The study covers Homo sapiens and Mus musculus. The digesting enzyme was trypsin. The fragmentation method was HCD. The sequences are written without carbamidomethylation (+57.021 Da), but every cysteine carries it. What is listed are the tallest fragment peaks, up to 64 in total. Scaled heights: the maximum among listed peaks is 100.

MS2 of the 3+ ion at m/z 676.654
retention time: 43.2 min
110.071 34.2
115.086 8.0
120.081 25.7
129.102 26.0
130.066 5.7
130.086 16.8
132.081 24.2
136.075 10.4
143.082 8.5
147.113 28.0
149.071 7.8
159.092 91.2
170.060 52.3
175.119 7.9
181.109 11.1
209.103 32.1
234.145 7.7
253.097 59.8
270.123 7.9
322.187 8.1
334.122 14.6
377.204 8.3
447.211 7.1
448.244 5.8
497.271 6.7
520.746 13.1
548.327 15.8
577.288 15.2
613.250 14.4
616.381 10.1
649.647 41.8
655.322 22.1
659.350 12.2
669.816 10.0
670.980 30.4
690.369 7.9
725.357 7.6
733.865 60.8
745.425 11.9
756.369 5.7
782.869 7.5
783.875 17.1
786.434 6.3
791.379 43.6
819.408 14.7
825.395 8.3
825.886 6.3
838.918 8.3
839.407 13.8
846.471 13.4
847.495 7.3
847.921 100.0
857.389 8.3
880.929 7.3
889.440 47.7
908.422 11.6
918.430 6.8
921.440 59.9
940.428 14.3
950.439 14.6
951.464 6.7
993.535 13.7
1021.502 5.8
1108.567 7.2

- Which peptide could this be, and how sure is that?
  - WM[+15.9949]IDSRDDFTEERLAK [very high]

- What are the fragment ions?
  120.081 (immonium F), 129.102 (y_1-H2O+), 130.086 (y_1-NH3+), 147.113 (y_1+), 159.092 (immonium W), 270.123 (b_2-CH4SO+), 334.122 (b_2+), 447.211 (b_3+), 497.271 (y_8++), 616.381 (y_5+), 655.322 (prec-CH4SO+++), 670.980 (prec-NH3+++), 725.357 (y_12-NH3++), 733.865 (y_12++), 745.425 (y_6+), 782.869 (y_13-NH3++), 791.379 (y_13++), 838.918 (y_14-H2O++), 839.407 (y_14-NH3++), 846.471 (y_7+), 847.921 (y_14++), 889.440 (y_15-CH4SO++), 921.440 (y_15++), 993.535 (y_8+), 1108.567 (y_9+)